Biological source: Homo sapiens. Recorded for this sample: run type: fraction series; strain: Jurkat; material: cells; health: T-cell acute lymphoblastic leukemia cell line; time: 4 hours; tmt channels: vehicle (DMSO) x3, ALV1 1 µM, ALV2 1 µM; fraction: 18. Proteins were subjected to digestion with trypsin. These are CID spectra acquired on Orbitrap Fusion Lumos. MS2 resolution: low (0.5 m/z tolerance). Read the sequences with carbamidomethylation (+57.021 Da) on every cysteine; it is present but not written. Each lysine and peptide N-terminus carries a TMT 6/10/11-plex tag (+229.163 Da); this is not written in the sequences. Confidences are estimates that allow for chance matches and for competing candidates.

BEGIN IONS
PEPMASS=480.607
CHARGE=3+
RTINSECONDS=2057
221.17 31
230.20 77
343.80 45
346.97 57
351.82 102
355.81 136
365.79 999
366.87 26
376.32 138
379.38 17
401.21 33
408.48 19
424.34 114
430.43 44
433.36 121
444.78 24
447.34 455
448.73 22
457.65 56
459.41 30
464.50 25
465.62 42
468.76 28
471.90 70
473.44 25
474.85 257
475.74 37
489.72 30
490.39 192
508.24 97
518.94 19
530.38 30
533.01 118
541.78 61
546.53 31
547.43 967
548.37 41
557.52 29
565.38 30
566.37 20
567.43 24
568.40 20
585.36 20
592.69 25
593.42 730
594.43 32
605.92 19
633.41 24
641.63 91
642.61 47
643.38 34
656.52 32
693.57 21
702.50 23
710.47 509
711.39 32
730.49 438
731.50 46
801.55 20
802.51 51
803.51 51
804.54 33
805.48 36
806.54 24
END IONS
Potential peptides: {"SIYHYGNK": "99%"}
Mods: only the fixed ones
Chemical formula: C61[13C]8H104N14[15N]2O17
Theoretical neutral mass: 1438.7974 Da
Share of listed intensity explained: 75%
Protein's organism: Homo sapiens
Precursor neutral mass: 1438.799 Da
Order not fixed by the main ion series: S1-I2
Peak identities: y1+ +K (376.32) | y2+ +N (490.39) | y3+ +G (547.43) | y4+ +Y (710.47) | y4++ (355.81) | y5++ +H (424.34) | b2+ +SI (430.43) | b3+ +Y (593.42) | b4+ +H (730.49) | b4++ (365.79) | b5++ +Y (447.34) | b7++ +GN (533.01) | y3-NH3+ (530.38) | a3+ (565.38) | parent-H2O+++ (474.85) | y3+ isotope (548.37) | b3+ isotope (594.43) | y4+ isotope (711.39) | b4+ isotope (731.50)